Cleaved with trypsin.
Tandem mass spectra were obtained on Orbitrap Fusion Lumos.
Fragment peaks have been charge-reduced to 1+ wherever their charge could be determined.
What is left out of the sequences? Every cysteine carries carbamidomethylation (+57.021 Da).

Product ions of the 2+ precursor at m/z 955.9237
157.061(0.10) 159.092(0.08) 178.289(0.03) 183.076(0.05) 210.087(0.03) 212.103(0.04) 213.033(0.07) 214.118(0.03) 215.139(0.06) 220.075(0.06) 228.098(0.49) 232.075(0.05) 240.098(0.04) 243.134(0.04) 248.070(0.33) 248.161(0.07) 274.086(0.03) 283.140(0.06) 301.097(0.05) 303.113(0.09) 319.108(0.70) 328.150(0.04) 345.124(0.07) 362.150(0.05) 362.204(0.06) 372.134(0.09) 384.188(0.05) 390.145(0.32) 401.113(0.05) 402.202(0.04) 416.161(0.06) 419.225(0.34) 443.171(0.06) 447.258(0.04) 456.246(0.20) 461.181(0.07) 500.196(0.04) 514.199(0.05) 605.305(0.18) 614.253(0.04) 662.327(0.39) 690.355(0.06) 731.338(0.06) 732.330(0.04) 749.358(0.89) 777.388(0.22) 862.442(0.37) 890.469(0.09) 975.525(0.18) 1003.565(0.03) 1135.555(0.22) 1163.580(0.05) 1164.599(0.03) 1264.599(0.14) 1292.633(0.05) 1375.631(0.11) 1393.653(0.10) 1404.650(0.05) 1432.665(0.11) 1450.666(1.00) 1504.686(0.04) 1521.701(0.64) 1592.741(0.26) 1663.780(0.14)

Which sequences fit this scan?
{"SCAAAGT(+27.99)ECLISGWGNTK": "90%"}

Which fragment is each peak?
| m/z | ion |
|---|---|
| 248.161 | y(2) |
| 362.204 | y(3) |
| 419.225 | y(4) |
| 605.305 | y(5) |
| 662.327 | y(6) |
| 749.358 | y(7) |
| 862.442 | y(8) |
| 975.525 | y(9) |
| 1135.555 | y(10) |
| 1264.599 | y(11) |
| 1393.653 | y(12) |
| 1450.666 | y(13) |
| 1521.701 | y(14) |
| 1592.741 | y(15) |
| 1663.780 | y(16) |
| 248.070 | b(2) |
| 319.108 | b(3) |
| 390.145 | b(4) |
| 461.181 | b(5) |
| 402.202 | y(4)-NH3 |
| 732.330 | y(7)-NH3 |
| 1375.631 | y(12)-H2O |
| 1432.665 | y(13)-H2O |
| 1504.686 | y(14)-NH3 |
| 301.097 | b(3)-H2O |
| 372.134 | b(4)-H2O |
| 443.171 | b(5)-H2O |
| 500.196 | b(6)-H2O |
| 220.075 | a(2) |
| 362.150 | a(4) |
| 214.118 | int(AAA) |
| 232.075 | int(CA) |
| 303.113 | int(CAA) |
| 159.092 | imm W |